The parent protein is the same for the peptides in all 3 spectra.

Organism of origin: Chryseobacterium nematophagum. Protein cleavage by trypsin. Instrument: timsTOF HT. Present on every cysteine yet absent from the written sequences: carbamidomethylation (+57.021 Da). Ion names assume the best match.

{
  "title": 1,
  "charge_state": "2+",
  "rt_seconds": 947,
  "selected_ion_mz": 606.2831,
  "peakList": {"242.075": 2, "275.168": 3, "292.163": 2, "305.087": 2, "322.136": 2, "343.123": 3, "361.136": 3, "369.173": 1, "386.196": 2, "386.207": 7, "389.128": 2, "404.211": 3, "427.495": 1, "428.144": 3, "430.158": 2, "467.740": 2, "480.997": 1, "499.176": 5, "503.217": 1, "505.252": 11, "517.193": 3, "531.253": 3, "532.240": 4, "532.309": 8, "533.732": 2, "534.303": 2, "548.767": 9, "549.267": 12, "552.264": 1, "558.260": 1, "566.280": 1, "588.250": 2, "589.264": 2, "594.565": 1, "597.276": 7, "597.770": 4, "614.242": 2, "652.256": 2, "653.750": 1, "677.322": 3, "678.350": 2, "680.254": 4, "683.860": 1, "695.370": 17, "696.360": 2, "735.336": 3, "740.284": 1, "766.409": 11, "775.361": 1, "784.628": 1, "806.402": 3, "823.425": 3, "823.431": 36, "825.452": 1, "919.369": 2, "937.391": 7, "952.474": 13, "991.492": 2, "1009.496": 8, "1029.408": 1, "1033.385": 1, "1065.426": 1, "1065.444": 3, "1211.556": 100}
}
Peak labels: 242.075 b3-H2O | 275.168 y2 | 292.163 internal YK | 361.136 a4 | 386.207 y3-H2O | 389.128 b4 | 404.211 y3 | 428.144 b5-H2O | 467.740 y8-H2O^2 | 499.176 b6-H2O | 505.252 y9^2 | 517.193 b6 | 532.309 y4 | 548.767 y10^2 | 549.267 internal YKEQ | 597.276 precursor-H2O^2 | 597.770 precursor-NH3^2 | 652.256 a7 | 678.350 y5-NH3 | 680.254 b7 | 695.370 y5 | 766.409 y6 | 806.402 y7-NH3 | 823.431 y7 | 919.369 b9-H2O | 937.391 b9 | 952.474 y8 | 991.492 y9-H2O | 1009.496 y9 | 1065.444 b10 | 1211.556 precursor
Ranked matches:
  N(deam)SGEGAYKEQK [secure]

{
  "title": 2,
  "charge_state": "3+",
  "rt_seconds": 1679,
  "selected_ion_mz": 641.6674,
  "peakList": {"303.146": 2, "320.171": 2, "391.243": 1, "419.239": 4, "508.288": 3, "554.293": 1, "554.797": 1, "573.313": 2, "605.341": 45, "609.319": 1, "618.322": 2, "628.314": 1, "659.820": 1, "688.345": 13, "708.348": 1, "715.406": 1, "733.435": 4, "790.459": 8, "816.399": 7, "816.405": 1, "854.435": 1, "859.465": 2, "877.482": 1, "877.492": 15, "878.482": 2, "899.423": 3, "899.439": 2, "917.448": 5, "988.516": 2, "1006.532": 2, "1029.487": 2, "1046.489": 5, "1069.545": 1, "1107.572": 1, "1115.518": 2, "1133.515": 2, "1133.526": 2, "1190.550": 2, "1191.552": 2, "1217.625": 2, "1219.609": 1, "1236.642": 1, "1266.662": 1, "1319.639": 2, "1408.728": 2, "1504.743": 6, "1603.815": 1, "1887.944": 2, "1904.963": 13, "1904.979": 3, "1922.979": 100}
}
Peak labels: 303.146 b2-NH3 | 320.171 b2 | 391.243 a3 | 419.239 b3 | 508.288 y4 | 554.293 y10^2 | 554.797 y10^2 iso1 | 573.313 b5 | 605.341 y5 | 609.319 y11-H2O^2 | 618.322 y11^2 | 659.820 b12^2 | 688.345 b6 | 708.348 b13^2 | 733.435 y6 | 790.459 y7 | 816.399 b7 | 877.492 y8 | 899.439 b8-H2O | 917.448 b8 | 988.516 y9-H2O | 1006.532 y9 | 1046.489 b9 | 1107.572 y10 | 1115.518 b10-H2O | 1133.526 b10 | 1190.550 b11 | 1191.552 b11 iso1 | 1217.625 y11-H2O | 1504.743 y14 | 1603.815 y15 | 1922.979 precursor
Ranked matches:
  YRVPGDQTESGKPYIGR [secure]

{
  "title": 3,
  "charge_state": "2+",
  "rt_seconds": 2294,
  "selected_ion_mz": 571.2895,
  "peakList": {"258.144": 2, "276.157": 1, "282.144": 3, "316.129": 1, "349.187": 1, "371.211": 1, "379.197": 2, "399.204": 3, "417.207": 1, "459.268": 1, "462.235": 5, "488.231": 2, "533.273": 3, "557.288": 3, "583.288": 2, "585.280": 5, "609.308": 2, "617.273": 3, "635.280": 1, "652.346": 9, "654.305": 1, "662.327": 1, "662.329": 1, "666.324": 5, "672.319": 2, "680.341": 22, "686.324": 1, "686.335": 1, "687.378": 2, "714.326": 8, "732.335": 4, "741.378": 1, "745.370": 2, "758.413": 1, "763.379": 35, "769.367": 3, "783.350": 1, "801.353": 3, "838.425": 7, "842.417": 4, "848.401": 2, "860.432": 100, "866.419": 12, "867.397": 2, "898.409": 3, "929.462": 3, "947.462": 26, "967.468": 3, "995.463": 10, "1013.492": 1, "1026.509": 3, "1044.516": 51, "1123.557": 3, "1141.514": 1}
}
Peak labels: 258.144 y2-H2O | 276.157 y2 | 282.144 b3 | 316.129 internal WE | 379.197 b4 | 399.204 internal PPGF | 462.235 y3 | 488.231 internal PGFW | 533.273 b6 | 583.288 internal PSPPGF | 585.280 internal PPGFW | 609.308 y4 | 617.273 internal PGFWE | 652.346 a7 | 662.329 b7-H2O | 666.324 y5 | 680.341 b7 | 714.326 internal PPGFWE | 745.370 y6-H2O | 763.379 y6 | 838.425 a8 | 842.417 y7-H2O | 848.401 b8-H2O | 860.432 y7 | 866.419 b8 | 929.462 y8-H2O | 947.462 y8 | 967.468 a9 | 995.463 b9 | 1026.509 y9-H2O | 1044.516 y9
Ranked matches:
  PPSPPGFWEK [secure]

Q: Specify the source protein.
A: RHS repeat-associated core domain-containing protein (D1632_15395, A0A3M7L9P9).

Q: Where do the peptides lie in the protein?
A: PPSPPGFWEK (949-958), YRVPGDQTESGKPYIGR (1002-1018), NSGEGAYKEQK (1051-1061).

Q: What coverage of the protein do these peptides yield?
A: 3% of the protein: 38 of 1097 residues.